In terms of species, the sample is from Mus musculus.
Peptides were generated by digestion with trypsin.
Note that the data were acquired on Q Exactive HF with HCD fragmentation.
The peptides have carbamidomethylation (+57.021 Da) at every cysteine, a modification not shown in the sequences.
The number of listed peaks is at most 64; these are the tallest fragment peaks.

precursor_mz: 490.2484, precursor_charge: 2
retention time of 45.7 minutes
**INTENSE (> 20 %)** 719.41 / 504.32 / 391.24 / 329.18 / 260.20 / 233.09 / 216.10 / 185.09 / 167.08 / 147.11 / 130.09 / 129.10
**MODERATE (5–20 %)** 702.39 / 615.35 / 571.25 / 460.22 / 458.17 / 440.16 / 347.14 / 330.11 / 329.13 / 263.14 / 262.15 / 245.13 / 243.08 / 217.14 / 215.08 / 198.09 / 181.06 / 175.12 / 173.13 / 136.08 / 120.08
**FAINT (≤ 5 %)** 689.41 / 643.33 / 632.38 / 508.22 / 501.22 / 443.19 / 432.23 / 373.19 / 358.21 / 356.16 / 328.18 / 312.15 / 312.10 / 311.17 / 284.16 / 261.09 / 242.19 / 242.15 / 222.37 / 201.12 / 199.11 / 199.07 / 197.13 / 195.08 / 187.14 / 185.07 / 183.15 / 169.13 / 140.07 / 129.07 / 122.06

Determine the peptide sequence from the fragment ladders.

The uncharged mass of the precursor at m/z 490.2484 (2+) is 978.482 Da.

y ladder, starting at 19.018 for water plus a proton, read from the C-terminus:
y1 147.11: +128.09 = K
y2 260.20: +113.09 = L/I
y3 391.24: +131.04 = M
y4 504.32: +113.08 = L/I
y5 632.38: +128.06 = Q
y6 719.41: +87.03 = S
Last y -> MH+ (whole peptide): 260.08 = tentatively E + M, order unknown

What the steps support is <gap 260.08>SQLMLK; they leave the rest open. L is written for L/I.

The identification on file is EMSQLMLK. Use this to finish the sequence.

EM weighs 260.083, for the gap of 260.08.
The peptide's calculated mass is 978.488 Da.

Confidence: almost certain
Labelled peaks: 147.11: y1 | 260.20: y2 | 719.41: y6 | 329.18: SQL internal | 130.09: y1-NH3 | 129.10: y1-H2O | 391.24: y3 | 233.09: a2 | 504.32: y4 | 615.35: y5-NH3 | 243.08: b2-H2O | 458.17: b4-H2O | 329.13: MSQ-H2O internal | 460.22: MSQL internal | 330.11: b3-H2O | 571.25: b5-H2O | 347.14: MSQ internal | 242.19: y2-H2O | 632.38: y5 | 373.19: QLM internal | 261.09: b2 | 311.17: SQL-H2O internal | 358.21: LML internal